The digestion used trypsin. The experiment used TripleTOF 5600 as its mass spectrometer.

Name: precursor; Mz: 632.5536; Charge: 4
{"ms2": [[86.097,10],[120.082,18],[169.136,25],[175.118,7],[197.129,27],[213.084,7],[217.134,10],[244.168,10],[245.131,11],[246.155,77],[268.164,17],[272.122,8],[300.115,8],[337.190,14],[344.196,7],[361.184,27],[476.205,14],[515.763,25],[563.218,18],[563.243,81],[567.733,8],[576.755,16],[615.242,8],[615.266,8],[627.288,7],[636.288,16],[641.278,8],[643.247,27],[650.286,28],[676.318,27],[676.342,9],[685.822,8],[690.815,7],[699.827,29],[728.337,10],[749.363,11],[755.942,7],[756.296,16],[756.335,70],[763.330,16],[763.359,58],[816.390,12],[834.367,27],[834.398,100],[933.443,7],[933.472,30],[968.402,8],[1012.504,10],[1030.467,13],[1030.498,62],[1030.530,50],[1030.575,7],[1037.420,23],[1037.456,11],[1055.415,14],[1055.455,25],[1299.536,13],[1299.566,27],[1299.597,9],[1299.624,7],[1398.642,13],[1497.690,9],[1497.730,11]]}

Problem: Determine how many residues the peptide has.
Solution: A total of 23 residues.

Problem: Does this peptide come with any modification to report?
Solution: No reportable modification.

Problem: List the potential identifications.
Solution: FNDEHIPDSPFVVPVASLSDDAR
Conf.: 99%
Lower-ranked matches: n/a

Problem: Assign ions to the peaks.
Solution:
- 834.398: y8
- 563.243: y5
- 246.155: y2
- 756.335: b6
- 763.359: y7
- 1030.530: y10
- 933.472: y9
- 699.827: b12++
- 650.286: b11++
- 1299.566: b11
- 643.247: b5
- 676.318: y6
- 197.129: int(VP)
- 361.184: y3
- 169.136: int(VP-CO)
- 515.763: y10++
- 1055.455: b9
- 1037.420: b9-H2O
- 120.082: Imm-F
- 576.755: b10++
- 476.205: y4
- 1398.642: b12
- 816.390: y8-H2O
- 749.363: b13++
- 245.131: int(PF)
- 1012.504: y10-H2O
- 86.097: Imm-L/I
- 217.134: int(PF-CO)
- 728.337: a6
- 1497.690: b13
- 641.278: b11-H2O++
- 968.402: b8
- 690.815: b12-H2O++
- 344.196: int(PFV)
- 175.118: y1

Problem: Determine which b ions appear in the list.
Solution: b5, b6, b8, b9, b10, b11, b12 and b13.